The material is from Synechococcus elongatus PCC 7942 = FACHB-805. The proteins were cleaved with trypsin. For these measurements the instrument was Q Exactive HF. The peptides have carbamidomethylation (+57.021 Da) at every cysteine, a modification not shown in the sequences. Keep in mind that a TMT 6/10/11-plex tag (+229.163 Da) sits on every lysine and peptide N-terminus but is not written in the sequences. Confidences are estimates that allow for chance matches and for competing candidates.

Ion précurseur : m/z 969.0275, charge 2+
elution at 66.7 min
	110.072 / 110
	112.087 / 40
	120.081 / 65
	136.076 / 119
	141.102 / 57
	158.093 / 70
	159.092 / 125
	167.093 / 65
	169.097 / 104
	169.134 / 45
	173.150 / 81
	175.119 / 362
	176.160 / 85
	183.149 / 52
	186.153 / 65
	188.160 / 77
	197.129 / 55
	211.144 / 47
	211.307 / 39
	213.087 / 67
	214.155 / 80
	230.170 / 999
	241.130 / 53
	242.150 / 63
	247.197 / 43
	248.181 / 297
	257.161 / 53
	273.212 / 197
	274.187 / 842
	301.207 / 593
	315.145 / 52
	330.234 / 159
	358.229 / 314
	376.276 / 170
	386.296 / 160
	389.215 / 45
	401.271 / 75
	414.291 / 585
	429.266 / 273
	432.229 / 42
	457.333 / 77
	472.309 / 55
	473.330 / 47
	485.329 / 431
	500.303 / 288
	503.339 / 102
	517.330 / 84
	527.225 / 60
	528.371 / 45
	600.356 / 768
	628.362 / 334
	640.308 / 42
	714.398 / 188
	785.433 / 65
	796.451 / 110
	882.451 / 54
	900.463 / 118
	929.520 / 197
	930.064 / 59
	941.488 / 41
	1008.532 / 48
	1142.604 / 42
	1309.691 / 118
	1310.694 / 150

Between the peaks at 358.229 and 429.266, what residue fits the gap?
For a gap of 71.037, the match is alanine (A), with residue mass 71.037.

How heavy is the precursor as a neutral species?
1936.040 Da; that is (m/z − 1.00728) times 2.

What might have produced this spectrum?
QAAQPAPDWQLIDVR, probability 0.99

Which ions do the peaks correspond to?
230.170 → tag ion
274.187 → y(2)+
175.119 → y(1)+
628.362 → b(4)+
358.229 → b(1)+
500.303 → b(3)+
429.266 → b(2)+
929.520 → y(7)+
330.234 → a(1)+
1310.694 → y(11)+ isotope
159.092 → Imm-W
1309.691 → y(11)+
796.451 → b(6)+
401.271 → a(2)+
158.093 → y(1)-NH3+
527.225 → int(PDWQ)
472.309 → a(3)+
257.161 → y(2)-NH3+
1008.532 → b(8)+
389.215 → y(3)+
640.308 → int(PDWQL)
112.087 → Imm-R-NH3

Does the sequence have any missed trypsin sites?
None.

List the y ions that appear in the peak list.
y1, y2, y3, y7 and y11.